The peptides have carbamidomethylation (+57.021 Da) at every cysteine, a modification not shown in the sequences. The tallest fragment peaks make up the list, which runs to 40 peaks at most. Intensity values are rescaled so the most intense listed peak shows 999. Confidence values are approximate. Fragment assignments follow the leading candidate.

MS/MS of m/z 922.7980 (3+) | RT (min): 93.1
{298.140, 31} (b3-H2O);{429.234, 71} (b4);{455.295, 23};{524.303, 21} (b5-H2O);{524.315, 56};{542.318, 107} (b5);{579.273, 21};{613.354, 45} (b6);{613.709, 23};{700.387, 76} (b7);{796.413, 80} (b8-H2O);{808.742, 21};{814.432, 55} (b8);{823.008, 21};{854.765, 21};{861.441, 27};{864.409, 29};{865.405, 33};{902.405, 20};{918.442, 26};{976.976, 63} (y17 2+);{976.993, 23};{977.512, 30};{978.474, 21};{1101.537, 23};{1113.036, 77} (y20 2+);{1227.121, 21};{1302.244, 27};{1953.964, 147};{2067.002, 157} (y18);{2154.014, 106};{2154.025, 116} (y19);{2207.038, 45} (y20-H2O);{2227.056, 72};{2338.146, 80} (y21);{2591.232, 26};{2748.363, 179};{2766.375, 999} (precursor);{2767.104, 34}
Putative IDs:
1) VSELLASNPSFVFFSLRPDSDEGPR - 0.60
2) another sequence or form - 0.40

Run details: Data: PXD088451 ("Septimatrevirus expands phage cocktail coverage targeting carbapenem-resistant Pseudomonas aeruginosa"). Proteolysis: trypsin. Source instrument: timsTOF HT.